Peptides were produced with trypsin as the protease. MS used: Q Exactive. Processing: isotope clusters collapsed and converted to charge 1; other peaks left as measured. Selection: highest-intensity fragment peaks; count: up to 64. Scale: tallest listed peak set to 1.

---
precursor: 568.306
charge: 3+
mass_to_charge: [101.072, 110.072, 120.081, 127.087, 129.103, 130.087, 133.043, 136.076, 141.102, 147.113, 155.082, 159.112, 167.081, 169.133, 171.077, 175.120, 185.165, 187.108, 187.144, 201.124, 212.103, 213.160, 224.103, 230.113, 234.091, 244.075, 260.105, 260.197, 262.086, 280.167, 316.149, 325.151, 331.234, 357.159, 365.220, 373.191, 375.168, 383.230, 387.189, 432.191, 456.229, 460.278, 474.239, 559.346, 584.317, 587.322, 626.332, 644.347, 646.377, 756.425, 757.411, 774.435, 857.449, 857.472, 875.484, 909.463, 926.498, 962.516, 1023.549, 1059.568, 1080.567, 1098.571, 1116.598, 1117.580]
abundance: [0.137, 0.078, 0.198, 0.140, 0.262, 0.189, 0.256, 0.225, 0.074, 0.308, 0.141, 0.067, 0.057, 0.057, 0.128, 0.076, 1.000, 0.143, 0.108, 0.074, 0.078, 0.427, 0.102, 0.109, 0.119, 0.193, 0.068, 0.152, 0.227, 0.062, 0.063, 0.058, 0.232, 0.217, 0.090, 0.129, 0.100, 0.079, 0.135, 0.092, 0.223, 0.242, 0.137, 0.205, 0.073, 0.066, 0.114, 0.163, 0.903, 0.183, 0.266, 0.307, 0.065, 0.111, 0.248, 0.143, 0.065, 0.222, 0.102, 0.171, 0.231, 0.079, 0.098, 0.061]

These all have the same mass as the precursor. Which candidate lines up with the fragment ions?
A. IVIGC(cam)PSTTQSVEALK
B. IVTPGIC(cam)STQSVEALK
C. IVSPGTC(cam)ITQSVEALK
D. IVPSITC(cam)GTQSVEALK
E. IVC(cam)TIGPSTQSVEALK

Answer E: IVC(cam)TIGPSTQSVEALK. b and y ions that find a matching peak: 9 for A, 10 for B, 9 for C, 9 for D and 16 for E.

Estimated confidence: high
Ion assignments: 147.113 -> y1 +K, 260.197 -> y2 +L, 331.234 -> y3 +A, 460.278 -> y4 +E, 559.346 -> y5 +V, 646.377 -> y6 +S, 774.435 -> y7 +Q, 875.484 -> y8 +T, 962.516 -> y9 +S, 1059.568 -> y10 +P, 1116.598 -> y11 +G, 213.160 -> b2 +IV, 373.191 -> b3 +C(cam), 474.239 -> b4 +T, 587.322 -> b5 +I, 644.347 -> b6 +G, 129.103 -> y1-H2O, 130.087 -> y1-NH3, 756.425 -> y7-H2O, 757.411 -> y7-NH3, 857.472 -> y8-H2O, 1098.571 -> y11-H2O, 456.229 -> b4-H2O, 626.332 -> b6-H2O, 185.165 -> a2, 127.087 -> internal GP-CO, 155.082 -> internal GP, 159.112 -> internal SV-CO, 187.108 -> internal SV, 212.103 -> internal TQ-H2O, 230.113 -> internal TQ, 234.091 -> internal C(cam)T-CO, 244.075 -> internal C(cam)T-H2O, 260.105 -> internal VC(cam), 262.086 -> internal C(cam)T, 316.149 -> internal SVE, 357.159 -> internal C(cam)TI-H2O, 375.168 -> internal C(cam)TI, 387.189 -> internal SVEA, 432.191 -> internal C(cam)TIG, 101.072 -> imm Q, 133.043 -> imm C(cam)